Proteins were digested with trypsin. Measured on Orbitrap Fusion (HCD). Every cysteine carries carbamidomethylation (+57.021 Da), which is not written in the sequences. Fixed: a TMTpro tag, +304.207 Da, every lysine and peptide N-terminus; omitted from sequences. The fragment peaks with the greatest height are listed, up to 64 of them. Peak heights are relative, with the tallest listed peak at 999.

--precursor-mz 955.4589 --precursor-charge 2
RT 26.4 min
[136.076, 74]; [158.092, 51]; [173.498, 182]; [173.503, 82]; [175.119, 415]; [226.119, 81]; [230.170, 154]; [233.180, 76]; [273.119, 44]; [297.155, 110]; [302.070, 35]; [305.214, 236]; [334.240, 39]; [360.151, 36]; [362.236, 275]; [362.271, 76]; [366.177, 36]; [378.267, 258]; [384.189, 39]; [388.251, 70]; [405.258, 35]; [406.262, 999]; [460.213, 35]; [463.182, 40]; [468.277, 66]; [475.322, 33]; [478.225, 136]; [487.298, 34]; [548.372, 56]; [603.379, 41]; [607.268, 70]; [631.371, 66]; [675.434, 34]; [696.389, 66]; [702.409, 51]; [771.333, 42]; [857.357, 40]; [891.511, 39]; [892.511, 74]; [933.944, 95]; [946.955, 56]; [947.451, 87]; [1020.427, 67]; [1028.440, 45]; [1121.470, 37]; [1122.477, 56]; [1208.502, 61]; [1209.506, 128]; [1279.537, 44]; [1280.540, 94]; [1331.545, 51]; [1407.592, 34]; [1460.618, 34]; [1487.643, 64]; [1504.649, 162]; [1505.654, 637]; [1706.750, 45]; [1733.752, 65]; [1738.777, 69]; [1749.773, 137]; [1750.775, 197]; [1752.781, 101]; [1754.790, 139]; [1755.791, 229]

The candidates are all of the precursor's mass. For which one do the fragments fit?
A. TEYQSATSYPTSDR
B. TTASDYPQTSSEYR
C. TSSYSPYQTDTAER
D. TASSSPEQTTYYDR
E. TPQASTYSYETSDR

Choose E, TPQASTYSYETSDR. Counting the matched b and y ions gives 4 for A, 3 for B, 3 for C, 3 for D and 13 for E.

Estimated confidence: confident
Interpreted peaks:
  136.076 imm(Y)
  158.092 y1-NH3+
  175.119 y1+
  226.119 internal PQ
  273.119 y2-NH3+
  297.155 internal PQA
  305.214 cleaved tag
  360.151 y3-NH3+
  378.267 a1+
  384.189 internal PQAS
  406.262 b1+
  460.213 y4-H2O+
  475.322 a2+
  478.225 y4+
  603.379 a3+
  607.268 y5+
  631.371 b3+
  702.409 b4+
  857.357 y7+
  946.955 precursor-NH3++
  947.451 precursor-NH3++ isotope
  1020.427 y8+
  1121.470 y9+
  1208.502 y10+
  1279.537 y11+
  1407.592 y12+
  1487.643 y13-NH3+
  1504.649 y13+